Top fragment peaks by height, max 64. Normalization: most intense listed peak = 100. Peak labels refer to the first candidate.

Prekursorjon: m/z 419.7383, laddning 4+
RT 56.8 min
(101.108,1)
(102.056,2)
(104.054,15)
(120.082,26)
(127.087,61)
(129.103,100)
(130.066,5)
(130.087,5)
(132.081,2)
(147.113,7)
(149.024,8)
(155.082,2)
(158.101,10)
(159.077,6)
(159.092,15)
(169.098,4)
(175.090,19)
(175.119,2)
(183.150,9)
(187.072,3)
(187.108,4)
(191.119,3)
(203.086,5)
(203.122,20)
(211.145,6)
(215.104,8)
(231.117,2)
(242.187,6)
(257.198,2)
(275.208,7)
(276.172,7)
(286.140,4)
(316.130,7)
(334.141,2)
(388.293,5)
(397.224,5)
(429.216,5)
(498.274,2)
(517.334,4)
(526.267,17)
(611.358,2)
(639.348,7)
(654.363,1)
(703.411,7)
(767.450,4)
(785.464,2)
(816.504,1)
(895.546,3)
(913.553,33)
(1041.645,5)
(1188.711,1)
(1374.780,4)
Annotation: y1 at 147.113, y2 at 275.208, y3 at 388.293, y4 at 517.334, y5 at 703.411, y6 at 816.504, y7 at 913.553, y8 at 1041.645, y9 at 1188.711, y11 at 1374.780, b2 at 203.086, y1-H2O at 129.103, y1-NH3 at 130.087, y2-H2O at 257.198, y7-H2O at 895.546, a2 at 175.090, int(VDA) at 286.140, int(DAF) at 334.141, int(PIW) at 397.224, int(IWE) at 429.216, int(PIWE) at 526.267, int(PIWEL) at 639.348, int(PIWELK) at 767.450, immonium K at 101.108, immonium E at 102.056, immonium M at 104.054, immonium F at 120.082, immonium W at 159.092
What it could be:
1. AMVDAFKPIWELKK | high
Molecular formula: C80H126N18O19S
Calculated mass: 1674.9167 Da
Precursor error: +4.4 ppm
From protein: Glutamate dehydrogenase (gluD, A0A0B7GUB4)
Observed mass: 1674.924 Da
Residues whose order the peaks leave open: A1-M2, D4-A5

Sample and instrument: The sample: material: cell pellet. The digesting enzyme was trypsin. Measured on Q Exactive.